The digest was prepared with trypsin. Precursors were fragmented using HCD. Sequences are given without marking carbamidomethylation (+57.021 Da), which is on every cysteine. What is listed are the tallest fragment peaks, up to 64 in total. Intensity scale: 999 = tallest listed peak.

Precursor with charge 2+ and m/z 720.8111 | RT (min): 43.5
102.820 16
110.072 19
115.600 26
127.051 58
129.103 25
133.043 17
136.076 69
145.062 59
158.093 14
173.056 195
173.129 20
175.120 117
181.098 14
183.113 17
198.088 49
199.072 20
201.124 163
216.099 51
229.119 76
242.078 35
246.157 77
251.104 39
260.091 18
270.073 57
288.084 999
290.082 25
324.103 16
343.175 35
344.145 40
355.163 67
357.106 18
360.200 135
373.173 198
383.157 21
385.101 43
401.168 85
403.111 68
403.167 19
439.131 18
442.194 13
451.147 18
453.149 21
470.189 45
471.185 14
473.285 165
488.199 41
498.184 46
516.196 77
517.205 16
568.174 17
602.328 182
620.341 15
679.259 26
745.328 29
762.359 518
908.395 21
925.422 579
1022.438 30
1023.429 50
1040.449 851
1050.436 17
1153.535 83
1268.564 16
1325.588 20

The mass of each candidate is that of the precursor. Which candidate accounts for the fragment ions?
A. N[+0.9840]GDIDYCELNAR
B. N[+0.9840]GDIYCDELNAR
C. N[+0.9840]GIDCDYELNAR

(A)
Matched b and y ion counts: 16 for A, 12 for B and 10 for C.

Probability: 99%
Fragment assignments: 175.120: y1, 246.157: y2, 360.200: y3, 473.285: y4, 602.328: y5, 762.359: y6, 925.422: y7, 1040.449: y8, 1153.535: y9, 1268.564: y10, 1325.588: y11, 173.056: b2, 288.084: b3, 401.168: b4, 516.196: b5, 679.259: b6, 158.093: y1-17, 343.175: y3-17, 745.328: y6-17, 373.173: y6-17^2, 908.395: y7-17, 1022.438: y8-18, 1023.429: y8-17, 270.073: b3-18, 383.157: b4-18, 498.184: b5-18, 145.062: a2, 260.091: a3, 488.199: a5, 201.124: internal DI-28, 229.119: internal DI, 290.082: internal CE, 324.103: internal YC, 344.145: internal DID, 403.167: internal CEL, 439.131: internal DYC, 453.149: internal YCE, 517.205: internal CELN, 568.174: internal DYCE, 133.043: Imm-C(cam), 136.076: Imm-Y